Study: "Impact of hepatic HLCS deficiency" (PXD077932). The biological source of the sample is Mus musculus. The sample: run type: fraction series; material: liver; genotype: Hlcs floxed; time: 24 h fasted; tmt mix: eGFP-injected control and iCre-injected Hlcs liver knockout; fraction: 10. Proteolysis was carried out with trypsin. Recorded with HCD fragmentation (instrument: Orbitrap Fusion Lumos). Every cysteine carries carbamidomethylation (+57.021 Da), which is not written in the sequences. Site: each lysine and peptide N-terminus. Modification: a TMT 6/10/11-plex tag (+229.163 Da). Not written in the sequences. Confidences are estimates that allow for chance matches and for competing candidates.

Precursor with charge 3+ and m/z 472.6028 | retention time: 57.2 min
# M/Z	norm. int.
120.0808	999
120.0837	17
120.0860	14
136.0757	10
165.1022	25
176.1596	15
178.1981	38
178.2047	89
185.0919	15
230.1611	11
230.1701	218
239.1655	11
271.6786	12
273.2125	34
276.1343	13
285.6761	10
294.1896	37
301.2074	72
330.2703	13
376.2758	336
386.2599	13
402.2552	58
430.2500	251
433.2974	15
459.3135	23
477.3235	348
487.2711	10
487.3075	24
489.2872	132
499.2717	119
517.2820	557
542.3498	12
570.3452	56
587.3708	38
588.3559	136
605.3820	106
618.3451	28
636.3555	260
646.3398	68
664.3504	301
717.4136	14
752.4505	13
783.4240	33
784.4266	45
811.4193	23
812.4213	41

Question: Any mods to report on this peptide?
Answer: Modifications to report: none.

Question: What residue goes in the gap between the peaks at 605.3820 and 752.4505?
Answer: The spacing of 147.0685 matches phenylalanine (F), whose residue mass is 147.0684.

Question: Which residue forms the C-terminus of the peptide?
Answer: K, lysine.

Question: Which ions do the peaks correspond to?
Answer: y1 +K 376.28 | y2 +T 477.32 | y2(2+) 239.17 | y3 +Q 605.38 | y4 +F 752.45 | b1 +A 301.21 | b2 +E 430.25 | b3 +S 517.28 | b4 +F 664.35 | b5 +F 811.42 | y2-H2O 459.31 | y2-H2O(2+) 230.16 | y3-H2O 587.37 | y3-NH3 588.36 | y3-H2O(2+) 294.19 | b3-H2O 499.27 | b4-H2O 646.34 | a1 273.21 | a2 402.26 | a3 489.29 | a4 636.36 | a5 783.42 | internal-FQ 276.13 | immonium F 120.08 | whole tag 230.17

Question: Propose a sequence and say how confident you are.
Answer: AESFFQTK - 0.99